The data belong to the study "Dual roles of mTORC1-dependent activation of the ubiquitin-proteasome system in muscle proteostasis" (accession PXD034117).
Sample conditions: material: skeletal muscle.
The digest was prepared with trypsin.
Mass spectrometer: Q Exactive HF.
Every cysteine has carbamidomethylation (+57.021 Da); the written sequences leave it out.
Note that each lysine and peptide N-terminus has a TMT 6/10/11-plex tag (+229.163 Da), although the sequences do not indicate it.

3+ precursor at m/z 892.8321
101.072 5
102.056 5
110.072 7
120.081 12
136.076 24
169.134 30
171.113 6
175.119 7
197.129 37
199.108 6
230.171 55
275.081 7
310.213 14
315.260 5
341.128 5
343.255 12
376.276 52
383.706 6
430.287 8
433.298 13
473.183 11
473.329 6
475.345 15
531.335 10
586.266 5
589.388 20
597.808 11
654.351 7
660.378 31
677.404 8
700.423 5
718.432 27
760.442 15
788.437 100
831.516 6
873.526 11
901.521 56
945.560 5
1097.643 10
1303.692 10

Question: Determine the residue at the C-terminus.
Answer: The residue is lysine (K).

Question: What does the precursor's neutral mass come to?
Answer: Neutral mass = 3 × (m/z − 1.00728) = 2675.474 Da.

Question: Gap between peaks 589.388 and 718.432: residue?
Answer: A gap of 129.044 fits glutamate (E), residue mass 129.043.

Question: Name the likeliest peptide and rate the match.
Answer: LSTEQIPVLYPTCNIENVK [99%]

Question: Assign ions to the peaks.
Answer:
mz,ion
101.072,imm(Q)
102.056,imm(E)
136.076,imm(Y)
169.134,internal-PV-CO
171.113,internal-PT-CO
197.129,internal-PV
199.108,internal-PT
230.171,tag ion
275.081,internal-CN
310.213,internal-IPV
315.260,a1
343.255,b1
376.276,y1
430.287,b2
473.183,internal-PTCN
475.345,y2
531.335,b3
586.266,internal-PTCNI
589.388,y3
660.378,b4
700.423,y4-H2O
718.432,y4
760.442,a5
788.437,b5
831.516,y5
873.526,a6
901.521,b6
945.560,y6
1097.643,b8
1303.692,y9

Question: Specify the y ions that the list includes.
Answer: y1, y2, y3, y4, y5, y6 and y9.

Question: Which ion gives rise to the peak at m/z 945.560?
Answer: Peak at m/z 945.560, assigned y6: the last 6 residues (NIENVK), charge 1+.